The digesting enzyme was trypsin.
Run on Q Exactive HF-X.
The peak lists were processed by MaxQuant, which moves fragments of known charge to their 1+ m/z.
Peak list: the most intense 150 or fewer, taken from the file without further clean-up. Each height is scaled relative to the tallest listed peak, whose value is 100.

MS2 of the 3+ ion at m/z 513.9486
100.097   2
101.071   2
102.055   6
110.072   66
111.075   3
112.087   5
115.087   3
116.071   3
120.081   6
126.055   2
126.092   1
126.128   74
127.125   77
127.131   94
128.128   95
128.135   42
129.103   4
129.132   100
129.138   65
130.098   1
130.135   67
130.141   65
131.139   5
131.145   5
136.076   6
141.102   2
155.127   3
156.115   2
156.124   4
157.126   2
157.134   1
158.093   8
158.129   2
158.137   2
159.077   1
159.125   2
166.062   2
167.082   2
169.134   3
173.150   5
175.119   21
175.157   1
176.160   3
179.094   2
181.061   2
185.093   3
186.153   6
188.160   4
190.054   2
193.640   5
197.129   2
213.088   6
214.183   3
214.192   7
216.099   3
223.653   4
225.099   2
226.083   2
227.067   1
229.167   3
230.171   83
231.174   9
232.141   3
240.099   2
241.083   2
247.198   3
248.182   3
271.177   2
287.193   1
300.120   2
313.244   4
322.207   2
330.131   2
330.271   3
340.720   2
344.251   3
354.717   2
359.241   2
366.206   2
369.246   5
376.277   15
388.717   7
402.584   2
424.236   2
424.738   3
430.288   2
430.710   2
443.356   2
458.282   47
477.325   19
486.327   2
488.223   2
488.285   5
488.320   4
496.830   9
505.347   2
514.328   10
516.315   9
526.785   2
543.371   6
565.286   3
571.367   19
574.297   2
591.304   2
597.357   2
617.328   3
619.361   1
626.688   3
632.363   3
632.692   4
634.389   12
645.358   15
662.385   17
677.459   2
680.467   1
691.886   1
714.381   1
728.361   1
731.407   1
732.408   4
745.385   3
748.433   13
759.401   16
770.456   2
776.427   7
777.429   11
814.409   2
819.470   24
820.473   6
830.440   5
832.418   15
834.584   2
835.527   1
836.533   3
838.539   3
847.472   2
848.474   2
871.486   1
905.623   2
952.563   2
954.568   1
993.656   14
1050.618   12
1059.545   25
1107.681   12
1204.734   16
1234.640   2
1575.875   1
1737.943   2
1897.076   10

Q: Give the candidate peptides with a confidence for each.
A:
- (+229.16)-K(+100.02)IHSQEEALR (fairly high, 90%)

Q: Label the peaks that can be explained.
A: 129.132 reporter; 128.128 reporter; 127.131 reporter; 230.171 whole tag; 127.125 reporter; 126.128 reporter; 130.135 reporter; 110.072 immonium H; 129.138 reporter; 130.141 reporter; 458.282 b1; 128.135 reporter; 175.119 y1; 571.367 b2; 832.418 y7; 231.174 whole tag 13C; 158.093 y1-NH3; 102.055 immonium E; 543.371 a2; 131.139 reporter; 131.145 reporter; 112.087 immonium R-NH3; 488.285 y4; 745.385 y6; 111.075 immonium H 13C; 617.328 y5; 430.288 a1; 101.071 immonium Q; 359.241 y3; 526.785 b6(2+); 1234.640 b8-H2O; 814.409 y7-H2O; 271.177 y2-NH3; 354.717 b3(2+); 591.304 b7(2+); 330.131 internal EEA; 728.361 y6-NH3

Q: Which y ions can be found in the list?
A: y1, y3, y4, y5, y6 and y7.

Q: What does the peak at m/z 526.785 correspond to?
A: Peak at m/z 526.785, assigned b6(2+): the first 6 residues (KIHSQE), charge 2+.

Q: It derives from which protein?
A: Pyridoxal kinase (PDXK, O00764), residues 161 to 170.

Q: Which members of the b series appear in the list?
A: b1, b2, b3, b6 and b7.